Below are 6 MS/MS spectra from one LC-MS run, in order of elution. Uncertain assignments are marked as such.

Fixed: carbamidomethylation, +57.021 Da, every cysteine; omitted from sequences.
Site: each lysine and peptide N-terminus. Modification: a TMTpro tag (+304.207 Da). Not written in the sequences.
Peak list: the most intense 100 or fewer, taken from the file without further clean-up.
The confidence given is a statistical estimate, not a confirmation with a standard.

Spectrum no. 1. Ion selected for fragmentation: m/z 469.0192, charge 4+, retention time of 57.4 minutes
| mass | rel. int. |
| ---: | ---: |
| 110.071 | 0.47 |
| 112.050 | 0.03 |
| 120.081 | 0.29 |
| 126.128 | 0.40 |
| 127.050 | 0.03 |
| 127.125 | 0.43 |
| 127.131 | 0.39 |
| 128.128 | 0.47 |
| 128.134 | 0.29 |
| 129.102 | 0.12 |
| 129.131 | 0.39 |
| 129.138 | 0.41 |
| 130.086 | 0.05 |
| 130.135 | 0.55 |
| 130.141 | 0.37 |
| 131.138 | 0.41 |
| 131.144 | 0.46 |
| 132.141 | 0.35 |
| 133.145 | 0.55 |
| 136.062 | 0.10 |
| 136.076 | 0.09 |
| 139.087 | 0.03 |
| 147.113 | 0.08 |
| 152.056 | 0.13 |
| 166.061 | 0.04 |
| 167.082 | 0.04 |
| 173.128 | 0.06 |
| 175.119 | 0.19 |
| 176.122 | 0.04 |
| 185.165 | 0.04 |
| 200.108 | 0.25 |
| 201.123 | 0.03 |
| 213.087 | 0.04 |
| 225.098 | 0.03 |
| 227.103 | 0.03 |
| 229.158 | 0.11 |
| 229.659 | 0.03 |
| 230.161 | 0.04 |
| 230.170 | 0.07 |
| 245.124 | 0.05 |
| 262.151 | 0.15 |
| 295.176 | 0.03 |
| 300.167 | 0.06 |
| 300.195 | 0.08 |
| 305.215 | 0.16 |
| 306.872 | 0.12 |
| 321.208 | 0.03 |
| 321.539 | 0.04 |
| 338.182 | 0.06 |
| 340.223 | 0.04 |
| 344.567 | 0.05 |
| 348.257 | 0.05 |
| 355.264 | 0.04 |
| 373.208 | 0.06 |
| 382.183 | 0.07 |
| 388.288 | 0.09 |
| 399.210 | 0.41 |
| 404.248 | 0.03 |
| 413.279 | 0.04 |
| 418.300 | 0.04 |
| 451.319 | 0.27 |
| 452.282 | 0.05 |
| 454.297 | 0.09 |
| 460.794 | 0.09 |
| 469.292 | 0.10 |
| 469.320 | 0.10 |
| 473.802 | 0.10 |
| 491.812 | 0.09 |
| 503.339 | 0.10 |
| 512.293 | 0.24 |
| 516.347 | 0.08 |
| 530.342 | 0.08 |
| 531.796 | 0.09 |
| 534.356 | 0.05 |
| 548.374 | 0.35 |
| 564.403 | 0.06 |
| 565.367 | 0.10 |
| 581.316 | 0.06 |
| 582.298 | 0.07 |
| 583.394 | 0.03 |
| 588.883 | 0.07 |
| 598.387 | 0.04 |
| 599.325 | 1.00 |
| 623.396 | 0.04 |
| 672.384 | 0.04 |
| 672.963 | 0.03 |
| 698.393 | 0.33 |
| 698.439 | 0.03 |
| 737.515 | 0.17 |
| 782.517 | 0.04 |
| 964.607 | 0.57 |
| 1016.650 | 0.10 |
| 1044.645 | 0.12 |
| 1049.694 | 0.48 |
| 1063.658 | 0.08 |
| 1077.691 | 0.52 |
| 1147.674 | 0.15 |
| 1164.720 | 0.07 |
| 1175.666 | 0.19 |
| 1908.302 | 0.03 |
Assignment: KTS[Phospho]GLVSLHSR
Chance of being right: 70%
Competing matches: KT[Phospho]SGLVSLHSR (confidence 30%)
Taxon: Rattus norvegicus
Fragment ions (top candidate): 110.071 H immonium, 126.128 reporter ion, 127.125 reporter ion, 127.131 reporter ion, 128.128 reporter ion, 128.134 reporter ion, 129.131 reporter ion, 129.138 reporter ion, 130.135 reporter ion, 130.141 reporter ion, 131.138 reporter ion, 131.144 reporter ion, 132.141 reporter ion, 133.145 reporter ion, 173.128 internal SL-CO, 175.119 y1, 176.122 y1 M+1, 200.108 y3++, 201.123 internal SL, 225.098 internal HS, 245.124 y2-NH3, 262.151 y2, 300.167 y5++, 305.215 whole tag, 338.182 internal SLH, 382.183 y3-NH3, 399.210 y3, 413.279 internal LVSL, 454.297 b3-H3PO4++, 512.293 y4, 531.796 b4++, 581.316 y5-H2O, 582.298 y5-NH3, 588.883 b6-H3PO4++, 599.325 y5, 672.384 b7-H2O++, 698.393 y6, 737.515 b1, 964.607 b4-H3PO4, 1077.691 b5-H3PO4, 1147.674 a5, 1175.666 b5

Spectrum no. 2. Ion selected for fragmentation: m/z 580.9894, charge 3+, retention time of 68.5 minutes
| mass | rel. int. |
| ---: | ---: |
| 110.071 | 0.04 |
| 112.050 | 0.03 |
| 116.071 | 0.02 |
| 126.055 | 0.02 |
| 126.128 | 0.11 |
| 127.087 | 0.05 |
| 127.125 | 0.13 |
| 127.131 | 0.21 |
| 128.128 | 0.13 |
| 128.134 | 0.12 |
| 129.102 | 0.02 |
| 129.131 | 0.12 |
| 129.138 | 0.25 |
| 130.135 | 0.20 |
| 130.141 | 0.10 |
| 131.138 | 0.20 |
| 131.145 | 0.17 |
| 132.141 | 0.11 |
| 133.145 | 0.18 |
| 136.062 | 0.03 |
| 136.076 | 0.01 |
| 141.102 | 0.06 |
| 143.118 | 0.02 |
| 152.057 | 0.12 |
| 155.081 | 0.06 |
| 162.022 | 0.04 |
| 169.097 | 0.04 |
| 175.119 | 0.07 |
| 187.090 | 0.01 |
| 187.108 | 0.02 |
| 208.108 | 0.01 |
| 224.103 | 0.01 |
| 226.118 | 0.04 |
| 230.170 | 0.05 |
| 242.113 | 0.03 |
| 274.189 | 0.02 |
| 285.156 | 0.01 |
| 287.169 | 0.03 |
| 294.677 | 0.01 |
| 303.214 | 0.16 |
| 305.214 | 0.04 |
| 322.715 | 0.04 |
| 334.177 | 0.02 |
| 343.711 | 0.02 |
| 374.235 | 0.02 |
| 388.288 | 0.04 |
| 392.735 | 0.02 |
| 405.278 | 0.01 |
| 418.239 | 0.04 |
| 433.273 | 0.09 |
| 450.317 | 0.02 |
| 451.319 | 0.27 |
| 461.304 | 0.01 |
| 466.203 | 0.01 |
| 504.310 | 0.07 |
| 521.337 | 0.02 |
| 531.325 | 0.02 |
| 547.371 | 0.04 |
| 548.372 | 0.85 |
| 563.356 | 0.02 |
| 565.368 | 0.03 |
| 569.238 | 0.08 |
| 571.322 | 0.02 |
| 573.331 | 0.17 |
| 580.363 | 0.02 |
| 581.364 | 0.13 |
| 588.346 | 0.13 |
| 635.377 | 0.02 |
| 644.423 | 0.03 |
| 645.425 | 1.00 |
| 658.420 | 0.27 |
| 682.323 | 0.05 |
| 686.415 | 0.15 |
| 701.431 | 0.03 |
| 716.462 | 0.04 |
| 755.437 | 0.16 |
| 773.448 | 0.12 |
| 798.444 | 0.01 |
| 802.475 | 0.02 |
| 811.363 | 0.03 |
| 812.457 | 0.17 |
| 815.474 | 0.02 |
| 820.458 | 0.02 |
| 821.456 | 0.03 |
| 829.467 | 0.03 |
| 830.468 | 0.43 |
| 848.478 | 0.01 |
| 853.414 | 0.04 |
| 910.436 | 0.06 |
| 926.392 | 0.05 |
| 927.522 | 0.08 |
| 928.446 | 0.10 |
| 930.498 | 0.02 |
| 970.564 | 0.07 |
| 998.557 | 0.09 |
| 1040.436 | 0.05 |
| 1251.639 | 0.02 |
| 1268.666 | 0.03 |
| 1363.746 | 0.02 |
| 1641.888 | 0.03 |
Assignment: QAS[Phospho]ISGPAPPK
Chance of being right: 99%
Molecular formula: C62[13C]14H128N15[15N]4O24P
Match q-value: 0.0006
Order taken from the database: S3-G6
Fragment ions: 126.128 reporter ion, 127.087 internal GP-CO, 127.125 reporter ion, 127.131 reporter ion, 128.128 reporter ion, 128.134 reporter ion, 129.131 reporter ion, 129.138 reporter ion, 130.135 reporter ion, 130.141 reporter ion, 131.138 reporter ion, 131.145 reporter ion, 132.141 reporter ion, 133.145 reporter ion, 141.102 internal PA-CO, 155.081 internal GP, 169.097 internal PA, 224.103 internal SGP-H2O, 226.118 internal GPA, 242.113 internal SGP, 305.214 whole tag, 405.278 a1, 433.273 b1, 451.319 y1, 504.310 b2, 548.372 y2, 573.331 b3-H3PO4, 645.425 y3, 686.415 b4-H3PO4, 716.462 y4, 773.448 b5-H3PO4, 830.468 b6-H3PO4, 853.414 b5-H2O, 910.436 b6-H2O, 927.522 b7-H3PO4, 928.446 b6, 998.557 b8-H3PO4

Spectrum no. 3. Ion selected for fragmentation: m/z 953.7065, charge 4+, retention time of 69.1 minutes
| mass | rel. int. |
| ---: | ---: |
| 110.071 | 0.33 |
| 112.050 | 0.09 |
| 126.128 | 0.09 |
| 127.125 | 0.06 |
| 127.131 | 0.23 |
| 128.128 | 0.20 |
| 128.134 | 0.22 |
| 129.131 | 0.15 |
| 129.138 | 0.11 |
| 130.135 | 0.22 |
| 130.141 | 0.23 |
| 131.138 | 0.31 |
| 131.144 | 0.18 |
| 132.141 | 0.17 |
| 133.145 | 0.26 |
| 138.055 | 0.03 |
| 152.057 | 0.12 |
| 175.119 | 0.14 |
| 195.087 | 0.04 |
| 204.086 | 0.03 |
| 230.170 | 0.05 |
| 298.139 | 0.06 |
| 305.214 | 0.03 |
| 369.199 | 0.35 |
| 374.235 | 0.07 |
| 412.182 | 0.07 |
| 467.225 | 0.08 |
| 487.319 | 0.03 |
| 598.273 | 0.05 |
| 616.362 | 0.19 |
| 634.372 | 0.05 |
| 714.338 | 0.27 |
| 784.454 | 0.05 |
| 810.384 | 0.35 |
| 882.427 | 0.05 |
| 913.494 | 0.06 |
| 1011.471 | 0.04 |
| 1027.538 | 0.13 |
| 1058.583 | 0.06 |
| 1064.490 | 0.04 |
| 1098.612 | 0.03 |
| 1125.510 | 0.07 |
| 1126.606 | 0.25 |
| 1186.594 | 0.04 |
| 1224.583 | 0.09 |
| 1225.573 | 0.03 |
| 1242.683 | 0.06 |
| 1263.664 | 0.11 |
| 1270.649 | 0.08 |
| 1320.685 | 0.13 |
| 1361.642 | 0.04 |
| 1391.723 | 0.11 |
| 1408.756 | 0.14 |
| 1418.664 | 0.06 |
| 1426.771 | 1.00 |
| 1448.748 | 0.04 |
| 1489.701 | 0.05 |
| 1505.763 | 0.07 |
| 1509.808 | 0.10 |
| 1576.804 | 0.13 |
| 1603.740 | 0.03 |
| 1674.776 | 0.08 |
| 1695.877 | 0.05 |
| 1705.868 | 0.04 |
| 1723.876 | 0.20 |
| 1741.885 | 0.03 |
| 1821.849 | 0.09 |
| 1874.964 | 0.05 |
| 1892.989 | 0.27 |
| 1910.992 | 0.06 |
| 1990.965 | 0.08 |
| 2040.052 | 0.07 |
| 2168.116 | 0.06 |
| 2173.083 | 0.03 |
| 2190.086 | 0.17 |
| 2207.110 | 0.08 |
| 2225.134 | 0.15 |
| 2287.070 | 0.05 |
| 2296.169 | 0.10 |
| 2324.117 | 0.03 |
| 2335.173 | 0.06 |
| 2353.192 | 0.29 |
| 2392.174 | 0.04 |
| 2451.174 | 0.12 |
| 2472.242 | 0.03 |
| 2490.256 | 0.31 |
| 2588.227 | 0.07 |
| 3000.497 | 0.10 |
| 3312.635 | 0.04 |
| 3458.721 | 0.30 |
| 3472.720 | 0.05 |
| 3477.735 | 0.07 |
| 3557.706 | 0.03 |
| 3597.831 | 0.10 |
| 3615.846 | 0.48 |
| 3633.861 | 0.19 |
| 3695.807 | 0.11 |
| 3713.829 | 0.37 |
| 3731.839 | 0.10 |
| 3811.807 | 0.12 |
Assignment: S[Phospho]LEPAENVHGAGGAFPASQT[Phospho]PSKPASADGHR
Chance of being right: 90%
Competing matches: S[Phospho]LEPAENVHGAGGAFPASQTPS[Phospho]KPASADGHR (confidence 5%)
Molecular formula: C145[13C]14H251N43[15N]4O57P2
Taxon: Rattus norvegicus
Order taken from the database: S1-E3, P4-A5, P16-T20, P21-S22, P24-D28, G29-H30
Fragment ions (top candidate): 110.071 H immonium, 126.128 reporter ion, 127.125 reporter ion, 127.131 reporter ion, 128.128 reporter ion, 128.134 reporter ion, 129.131 reporter ion, 129.138 reporter ion, 130.135 reporter ion, 130.141 reporter ion, 131.138 reporter ion, 131.144 reporter ion, 132.141 reporter ion, 133.145 reporter ion, 175.119 y1, 195.087 internal HG, 298.139 internal EPA, 305.214 whole tag, 369.199 y3, 412.182 internal PAEN, 487.319 b2-H3PO4, 616.362 b3-H3PO4, 714.338 b3, 784.454 b5-H3PO4, 810.384 y8, 882.427 b5, 913.494 b6-H3PO4, 1011.471 b6, 1027.538 b7-H3PO4, 1125.510 b7, 1126.606 b8-H3PO4, 1224.583 b8, 1242.683 y9, 1263.664 b9-H3PO4, 1320.685 b10-H3PO4, 1361.642 b9, 1391.723 b11-H3PO4, 1408.756 y11-H2O, 1418.664 b10, 1426.771 y11, 1448.748 b12-H3PO4, 1489.701 b11, 1505.763 b13-H3PO4, 1509.808 y12-H3PO4, 1576.804 b14-H3PO4, 1603.740 b13, 1674.776 b14, 1723.876 b15-H3PO4, 1821.849 b15, 1892.989 y16-H3PO4, 1990.965 y16, 2040.052 y17-H3PO4, 2168.116 y19-H3PO4, 2225.134 y20-H3PO4, 2296.169 y21-H3PO4, 2353.192 y22-H3PO4, 2451.174 y22, 2490.256 y23-H3PO4, 2588.227 y23, 3000.497 y28-H3PO4, 3811.807 precursor

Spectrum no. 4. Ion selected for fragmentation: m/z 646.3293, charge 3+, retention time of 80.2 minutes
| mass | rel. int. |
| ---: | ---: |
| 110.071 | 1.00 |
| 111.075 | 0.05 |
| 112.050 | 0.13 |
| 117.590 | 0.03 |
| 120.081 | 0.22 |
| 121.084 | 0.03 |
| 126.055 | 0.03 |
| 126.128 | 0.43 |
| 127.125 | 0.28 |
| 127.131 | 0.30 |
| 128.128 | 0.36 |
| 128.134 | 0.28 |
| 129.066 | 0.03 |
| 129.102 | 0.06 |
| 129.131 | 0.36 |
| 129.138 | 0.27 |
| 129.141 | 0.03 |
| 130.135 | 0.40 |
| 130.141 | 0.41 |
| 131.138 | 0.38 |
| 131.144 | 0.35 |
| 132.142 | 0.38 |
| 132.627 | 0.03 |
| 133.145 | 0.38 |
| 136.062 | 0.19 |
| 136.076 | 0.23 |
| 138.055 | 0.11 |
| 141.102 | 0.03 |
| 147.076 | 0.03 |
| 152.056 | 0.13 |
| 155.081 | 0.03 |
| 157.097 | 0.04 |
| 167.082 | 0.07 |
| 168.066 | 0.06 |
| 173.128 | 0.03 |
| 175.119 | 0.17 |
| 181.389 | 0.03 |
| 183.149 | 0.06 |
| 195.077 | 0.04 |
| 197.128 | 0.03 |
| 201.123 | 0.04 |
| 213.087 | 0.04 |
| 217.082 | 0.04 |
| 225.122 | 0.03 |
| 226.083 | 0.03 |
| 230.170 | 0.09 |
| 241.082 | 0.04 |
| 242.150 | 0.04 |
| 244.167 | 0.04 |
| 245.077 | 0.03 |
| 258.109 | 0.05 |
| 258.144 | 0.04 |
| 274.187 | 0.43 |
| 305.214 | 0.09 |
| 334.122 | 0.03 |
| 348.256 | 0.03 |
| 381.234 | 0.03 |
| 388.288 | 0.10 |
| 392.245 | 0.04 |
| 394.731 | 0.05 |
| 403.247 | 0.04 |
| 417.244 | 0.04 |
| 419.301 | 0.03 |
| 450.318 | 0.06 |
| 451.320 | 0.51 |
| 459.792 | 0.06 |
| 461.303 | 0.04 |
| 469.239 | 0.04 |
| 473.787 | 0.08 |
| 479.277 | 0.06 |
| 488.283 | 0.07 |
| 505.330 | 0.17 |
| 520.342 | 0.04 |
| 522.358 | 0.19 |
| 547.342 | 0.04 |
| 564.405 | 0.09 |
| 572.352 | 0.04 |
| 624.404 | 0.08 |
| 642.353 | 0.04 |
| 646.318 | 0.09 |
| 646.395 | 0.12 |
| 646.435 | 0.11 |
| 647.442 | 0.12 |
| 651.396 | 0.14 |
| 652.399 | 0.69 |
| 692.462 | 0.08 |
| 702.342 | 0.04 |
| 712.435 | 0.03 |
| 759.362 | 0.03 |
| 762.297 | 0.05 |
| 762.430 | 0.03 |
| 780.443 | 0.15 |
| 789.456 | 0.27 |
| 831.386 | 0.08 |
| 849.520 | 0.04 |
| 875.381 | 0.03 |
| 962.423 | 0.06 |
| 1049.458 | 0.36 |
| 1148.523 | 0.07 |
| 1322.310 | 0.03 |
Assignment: SLFHVSMEESPDVR
Chance of being right: 99%
Molecular formula: C78[13C]7H134N20[15N]2O27S
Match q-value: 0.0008
Taxon: Rattus norvegicus
Order taken from the database: E9-D12
Fragment ions: 110.071 H immonium, 111.075 H immonium M+1, 120.081 F immonium, 121.084 F immonium M+1, 126.128 reporter ion, 127.125 reporter ion, 127.131 reporter ion, 128.128 reporter ion, 128.134 reporter ion, 129.131 reporter ion, 129.138 reporter ion, 129.141 reporter ion, 130.135 reporter ion, 130.141 reporter ion, 131.138 reporter ion, 131.144 reporter ion, 132.142 reporter ion, 133.145 reporter ion, 175.119 y1, 213.087 internal PD, 217.082 internal ES, 274.187 y2, 305.214 whole tag, 392.245 b1, 469.239 y4-NH3, 479.277 b6-H2O++, 488.283 b6++, 505.330 b2, 624.404 a3, 652.399 b3, 702.342 y6, 789.456 b4, 831.386 y7, 962.423 y8, 1049.458 y9, 1148.523 y10

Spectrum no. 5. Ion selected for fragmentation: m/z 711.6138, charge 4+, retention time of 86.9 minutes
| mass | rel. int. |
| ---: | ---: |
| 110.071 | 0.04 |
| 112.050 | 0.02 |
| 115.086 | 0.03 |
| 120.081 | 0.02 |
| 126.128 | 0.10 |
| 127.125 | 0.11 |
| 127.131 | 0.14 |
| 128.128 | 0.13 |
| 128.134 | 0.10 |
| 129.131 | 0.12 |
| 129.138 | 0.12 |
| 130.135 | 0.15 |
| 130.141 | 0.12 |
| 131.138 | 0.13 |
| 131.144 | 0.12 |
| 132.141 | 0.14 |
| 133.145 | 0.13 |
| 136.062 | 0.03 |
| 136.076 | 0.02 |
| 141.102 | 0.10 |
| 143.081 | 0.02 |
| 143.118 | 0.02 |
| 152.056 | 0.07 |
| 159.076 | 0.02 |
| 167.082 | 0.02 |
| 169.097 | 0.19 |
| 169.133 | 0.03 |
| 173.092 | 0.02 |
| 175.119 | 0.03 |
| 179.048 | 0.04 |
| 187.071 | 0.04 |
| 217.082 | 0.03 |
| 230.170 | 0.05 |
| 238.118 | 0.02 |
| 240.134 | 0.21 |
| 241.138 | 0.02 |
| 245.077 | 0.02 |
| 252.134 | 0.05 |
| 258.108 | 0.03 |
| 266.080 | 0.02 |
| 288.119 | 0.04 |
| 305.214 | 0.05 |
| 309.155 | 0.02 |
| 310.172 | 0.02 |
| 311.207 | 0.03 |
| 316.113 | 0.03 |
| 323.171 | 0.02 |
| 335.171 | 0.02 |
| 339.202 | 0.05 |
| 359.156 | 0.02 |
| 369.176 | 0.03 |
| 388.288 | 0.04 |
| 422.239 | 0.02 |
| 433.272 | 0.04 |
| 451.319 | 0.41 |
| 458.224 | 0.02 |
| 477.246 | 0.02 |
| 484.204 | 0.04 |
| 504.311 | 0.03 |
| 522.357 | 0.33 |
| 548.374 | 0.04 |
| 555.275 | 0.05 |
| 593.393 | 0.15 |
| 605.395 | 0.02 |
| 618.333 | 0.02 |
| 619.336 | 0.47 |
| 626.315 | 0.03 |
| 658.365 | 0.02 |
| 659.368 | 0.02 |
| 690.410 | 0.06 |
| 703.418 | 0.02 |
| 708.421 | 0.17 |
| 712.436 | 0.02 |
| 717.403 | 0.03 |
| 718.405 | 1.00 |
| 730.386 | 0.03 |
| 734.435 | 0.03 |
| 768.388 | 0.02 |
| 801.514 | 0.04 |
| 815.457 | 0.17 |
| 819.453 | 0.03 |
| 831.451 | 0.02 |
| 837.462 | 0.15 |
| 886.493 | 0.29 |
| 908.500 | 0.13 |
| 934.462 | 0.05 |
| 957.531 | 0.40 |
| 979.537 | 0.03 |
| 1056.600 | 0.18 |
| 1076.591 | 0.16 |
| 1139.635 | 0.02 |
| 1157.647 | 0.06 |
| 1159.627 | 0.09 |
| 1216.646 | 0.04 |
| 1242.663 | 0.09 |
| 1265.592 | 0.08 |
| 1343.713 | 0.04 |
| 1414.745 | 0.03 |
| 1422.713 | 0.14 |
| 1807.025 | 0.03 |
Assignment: QADVPAAVTDAAATT[Phospho]PAAEDAAK
Chance of being right: 90%
Competing matches: QADVPAAVTDAAAT[Phospho]TPAAEDAAK (confidence 5%)
Molecular formula: C106[13C]14H198N27[15N]4O45P
Taxon: Rattus norvegicus
Order taken from the database: D10-A11, A13-T15
Fragment ions (top candidate): 115.086 internal AA-CO, 126.128 reporter ion, 127.125 reporter ion, 127.131 reporter ion, 128.128 reporter ion, 128.134 reporter ion, 129.131 reporter ion, 129.138 reporter ion, 130.135 reporter ion, 130.141 reporter ion, 131.138 reporter ion, 131.144 reporter ion, 132.141 reporter ion, 133.145 reporter ion, 141.102 internal PA-CO, 143.081 internal AA, 159.076 internal AD-CO, 169.097 internal PA, 173.092 internal AT, 187.071 internal AD, 217.082 internal TD, 240.134 internal PAA, 241.138 internal PAA M+1, 245.077 internal ED, 258.108 internal DAA, 288.119 internal TDA, 305.214 whole tag, 316.113 internal AED, 339.202 internal VPAA, 359.156 internal TDAA, 369.176 internal PAAE, 433.272 b1, 451.319 y1, 484.204 internal PAAED, 504.311 b2, 522.357 y2, 555.275 internal PAAVTD, 593.393 y3, 619.336 b3, 690.410 y4-H2O, 708.421 y4, 718.405 b4, 815.457 b5, 819.453 y5-H2O, 837.462 y5, 886.493 b6, 908.500 y6, 957.531 b7, 979.537 y7, 1056.600 b8, 1076.591 y8, 1139.635 b9-H2O, 1157.647 b9, 1159.627 y9-H3PO4, 1343.713 b11, 1414.745 b12

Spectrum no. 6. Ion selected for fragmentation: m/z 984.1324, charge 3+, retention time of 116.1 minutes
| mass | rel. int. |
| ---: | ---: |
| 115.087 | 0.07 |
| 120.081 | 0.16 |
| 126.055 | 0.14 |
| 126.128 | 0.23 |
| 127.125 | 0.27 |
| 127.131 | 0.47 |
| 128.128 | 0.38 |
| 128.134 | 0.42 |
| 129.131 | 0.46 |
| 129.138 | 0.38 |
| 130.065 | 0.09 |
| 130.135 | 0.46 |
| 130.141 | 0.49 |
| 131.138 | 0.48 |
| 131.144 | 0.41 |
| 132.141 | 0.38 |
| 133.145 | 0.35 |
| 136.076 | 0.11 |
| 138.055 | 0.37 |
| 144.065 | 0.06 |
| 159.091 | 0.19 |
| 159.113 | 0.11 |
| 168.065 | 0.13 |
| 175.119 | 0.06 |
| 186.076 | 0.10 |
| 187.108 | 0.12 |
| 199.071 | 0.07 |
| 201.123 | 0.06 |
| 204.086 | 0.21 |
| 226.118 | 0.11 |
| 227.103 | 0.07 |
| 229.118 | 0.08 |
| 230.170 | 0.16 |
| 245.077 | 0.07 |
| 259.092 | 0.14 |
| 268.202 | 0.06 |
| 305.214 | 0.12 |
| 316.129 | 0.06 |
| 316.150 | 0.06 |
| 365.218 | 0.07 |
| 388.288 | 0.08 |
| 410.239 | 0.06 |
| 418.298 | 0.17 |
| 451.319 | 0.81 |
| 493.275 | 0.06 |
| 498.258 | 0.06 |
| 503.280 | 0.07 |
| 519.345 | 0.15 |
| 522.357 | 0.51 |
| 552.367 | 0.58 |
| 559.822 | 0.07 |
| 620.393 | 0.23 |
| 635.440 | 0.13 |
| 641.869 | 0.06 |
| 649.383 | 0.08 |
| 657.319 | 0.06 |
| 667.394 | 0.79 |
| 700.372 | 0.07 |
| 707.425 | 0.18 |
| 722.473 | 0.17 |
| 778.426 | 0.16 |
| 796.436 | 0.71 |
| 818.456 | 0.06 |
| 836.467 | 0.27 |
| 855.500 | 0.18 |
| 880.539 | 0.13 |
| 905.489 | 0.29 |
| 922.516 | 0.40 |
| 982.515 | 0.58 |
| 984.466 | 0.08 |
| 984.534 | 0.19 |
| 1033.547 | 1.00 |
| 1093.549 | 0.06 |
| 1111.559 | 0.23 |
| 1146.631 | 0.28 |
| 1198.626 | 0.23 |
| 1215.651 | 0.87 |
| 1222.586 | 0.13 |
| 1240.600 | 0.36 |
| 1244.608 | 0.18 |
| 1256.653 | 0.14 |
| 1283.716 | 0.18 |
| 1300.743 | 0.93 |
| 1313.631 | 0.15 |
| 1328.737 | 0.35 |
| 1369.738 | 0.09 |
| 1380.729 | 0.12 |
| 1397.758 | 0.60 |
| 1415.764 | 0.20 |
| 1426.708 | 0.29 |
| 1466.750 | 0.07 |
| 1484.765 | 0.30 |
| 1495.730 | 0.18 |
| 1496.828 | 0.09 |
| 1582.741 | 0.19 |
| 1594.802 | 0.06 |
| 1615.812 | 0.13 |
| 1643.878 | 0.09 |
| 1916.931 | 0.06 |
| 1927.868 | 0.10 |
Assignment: LTTSES[Phospho]QIS[Phospho]ISVEEWEDTK
Chance of being right: 98%
Molecular formula: C109[13C]14H200N24[15N]4O50P2
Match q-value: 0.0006
Taxon: Rattus norvegicus
Order taken from the database: S6-I8, S9-I10, S11-V12
Fragment ions: 126.128 reporter ion, 127.125 reporter ion, 127.131 reporter ion, 128.128 reporter ion, 128.134 reporter ion, 129.131 reporter ion, 129.138 reporter ion, 130.135 reporter ion, 130.141 reporter ion, 131.138 reporter ion, 131.144 reporter ion, 132.141 reporter ion, 133.145 reporter ion, 159.091 W immonium, 159.113 internal SV-CO, 187.108 internal SV, 201.123 internal IS, 229.118 internal VE, 245.077 internal ED, 259.092 internal EE, 305.214 whole tag, 316.129 internal EW, 316.150 internal SVE, 418.298 b1, 451.319 y1, 519.345 b2, 552.367 y2, 620.393 b3, 649.383 y3-H2O, 667.394 y3, 707.425 b4, 778.426 y4-H2O, 796.436 y4, 818.456 b5-H2O, 836.467 b5, 905.489 b6-H3PO4, 982.515 y5, 1033.547 b7-H3PO4, 1093.549 y6-H2O, 1111.559 y6, 1146.631 b8-H3PO4, 1222.586 y7-H2O, 1240.600 y7, 1244.608 b8, 1313.631 b9-H3PO4, 1426.708 y9

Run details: This one is from Rattus norvegicus. Sample conditions: material: hippocampus; time: young adult (8 weeks old at start); extract: phosphopeptide enrichment; tmt mix: ethanol gavage and water gavage rats; fraction: 10. Digestion enzyme: trypsin. The mass spectrometer was Q Exactive HF.